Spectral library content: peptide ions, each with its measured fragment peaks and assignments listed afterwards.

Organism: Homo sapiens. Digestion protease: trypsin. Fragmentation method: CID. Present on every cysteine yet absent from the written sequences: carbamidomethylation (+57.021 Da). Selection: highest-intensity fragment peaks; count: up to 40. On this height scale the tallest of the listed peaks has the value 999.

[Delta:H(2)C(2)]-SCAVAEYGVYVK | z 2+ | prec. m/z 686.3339
70.0654 153
72.0805 92 imm. V
130.0658 175
131.0820 397
136.0755 247 imm. Y
183.0754 133
246.0908 202 a_2
246.1802 131 y_2
254.1142 286
254.1277 78
274.0849 373 b_2
320.1653 93
345.1229 999 b_3
345.1361 146
409.2437 128 y_3
444.1899 301 b_4
449.1736 105
482.2122 68
515.2231 94
515.2310 210 b_5
530.2194 85
565.3547 71
644.2644 85 b_6
646.8041 106
661.2954 135
662.3182 110
664.8246 72
728.3922 119 y_6
857.4302 84 y_7
858.4410 120
859.7311 103
928.4632 187
928.4769 662 y_8
928.4913 263
928.5023 87
1027.5465 307 y_9
1027.5608 73
1027.5706 69
1098.5845 245 y_10
1098.6051 70
Confidence in the match: probable